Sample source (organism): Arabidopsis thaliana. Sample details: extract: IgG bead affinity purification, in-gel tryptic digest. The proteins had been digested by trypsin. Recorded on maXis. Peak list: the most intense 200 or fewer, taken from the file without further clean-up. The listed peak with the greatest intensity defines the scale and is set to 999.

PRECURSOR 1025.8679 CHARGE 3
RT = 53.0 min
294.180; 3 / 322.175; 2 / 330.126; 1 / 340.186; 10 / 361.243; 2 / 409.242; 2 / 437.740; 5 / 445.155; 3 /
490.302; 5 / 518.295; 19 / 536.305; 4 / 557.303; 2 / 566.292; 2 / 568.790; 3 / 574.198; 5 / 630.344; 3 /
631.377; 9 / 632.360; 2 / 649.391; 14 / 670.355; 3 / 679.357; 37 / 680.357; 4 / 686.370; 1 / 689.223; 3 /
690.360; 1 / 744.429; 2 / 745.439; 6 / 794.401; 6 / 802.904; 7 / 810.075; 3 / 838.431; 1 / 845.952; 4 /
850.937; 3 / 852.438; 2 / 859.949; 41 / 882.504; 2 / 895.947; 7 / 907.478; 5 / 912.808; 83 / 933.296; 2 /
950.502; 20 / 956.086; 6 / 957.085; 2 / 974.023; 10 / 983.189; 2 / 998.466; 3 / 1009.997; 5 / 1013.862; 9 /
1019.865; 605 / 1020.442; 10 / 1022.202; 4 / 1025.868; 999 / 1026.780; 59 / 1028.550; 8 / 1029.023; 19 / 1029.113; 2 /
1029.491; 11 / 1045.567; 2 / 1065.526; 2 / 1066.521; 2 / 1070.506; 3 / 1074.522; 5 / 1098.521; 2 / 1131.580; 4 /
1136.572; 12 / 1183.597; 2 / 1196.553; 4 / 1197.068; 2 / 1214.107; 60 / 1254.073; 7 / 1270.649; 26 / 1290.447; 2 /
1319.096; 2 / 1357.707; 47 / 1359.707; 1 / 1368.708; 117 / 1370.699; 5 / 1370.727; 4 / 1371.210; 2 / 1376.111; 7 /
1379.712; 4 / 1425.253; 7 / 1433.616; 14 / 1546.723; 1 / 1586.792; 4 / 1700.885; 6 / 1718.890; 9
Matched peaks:
m/z 322.175: b3-H2O
m/z 340.186: b3
m/z 361.243: y3
m/z 518.295: b5-H2O
m/z 536.305: b5
m/z 631.377: b6-H2O
m/z 649.391: b6
m/z 670.355: y12-H2O^2
m/z 679.357: y12^2
m/z 745.439: y7
m/z 794.401: b15-H2O^2
m/z 850.937: b16-H2O^2
m/z 859.949: b16^2
m/z 882.504: y8
m/z 912.808: y25^3
m/z 950.502: y26^3
m/z 1019.865: parent-H2O^3
m/z 1025.868: parent^3
m/z 1045.567: y9
m/z 1065.526: y19^2
m/z 1214.107: y22^2
m/z 1270.649: y23^2
m/z 1357.707: y12
m/z 1359.707: y25-H2O^2
m/z 1368.708: y25^2
m/z 1425.253: y26^2
m/z 1700.885: b16-H2O
m/z 1718.890: b16
Peptide matches:
#1 EPIPVLPTVHYNMGGIPTNYHGEVVTIK (prob. 60%)